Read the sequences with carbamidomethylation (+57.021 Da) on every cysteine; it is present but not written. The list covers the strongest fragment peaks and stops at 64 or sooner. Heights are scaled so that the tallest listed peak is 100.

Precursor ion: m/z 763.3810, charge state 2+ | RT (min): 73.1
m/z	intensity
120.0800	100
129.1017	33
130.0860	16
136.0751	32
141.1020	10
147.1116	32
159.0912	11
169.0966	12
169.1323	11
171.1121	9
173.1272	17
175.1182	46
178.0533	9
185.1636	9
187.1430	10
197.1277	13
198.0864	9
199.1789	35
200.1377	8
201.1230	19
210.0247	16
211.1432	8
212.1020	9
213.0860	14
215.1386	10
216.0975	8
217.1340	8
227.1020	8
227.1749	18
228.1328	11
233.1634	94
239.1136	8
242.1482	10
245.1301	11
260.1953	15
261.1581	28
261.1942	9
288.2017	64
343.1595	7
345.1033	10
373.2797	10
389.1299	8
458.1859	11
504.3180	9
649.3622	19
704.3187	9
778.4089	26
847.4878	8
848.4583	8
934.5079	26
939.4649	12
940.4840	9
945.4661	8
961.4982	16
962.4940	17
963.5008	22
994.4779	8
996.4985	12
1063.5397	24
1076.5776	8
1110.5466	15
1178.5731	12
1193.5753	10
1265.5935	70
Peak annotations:
120.08  immonium F
233.16  a2
1265.59  y11
288.20  y2
175.12  y1
261.16  b2
934.51  y8
778.41  y6
1063.54  y9
649.36  y5
201.12  IS internal
173.13  IS-CO internal
1178.57  y10
389.13  SDEG internal
Putative peptide: FISDEGVEFVDIR 99%
Chemical formula: C69H104N16O23; Calculated mass: 1524.7460 Da; Error: +0.9 ppm; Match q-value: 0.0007; Order not fixed by the main ion series: F1-I2, G6-V7, F9-D11

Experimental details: The protease here was trypsin. Recorded on Orbitrap Exploris 480.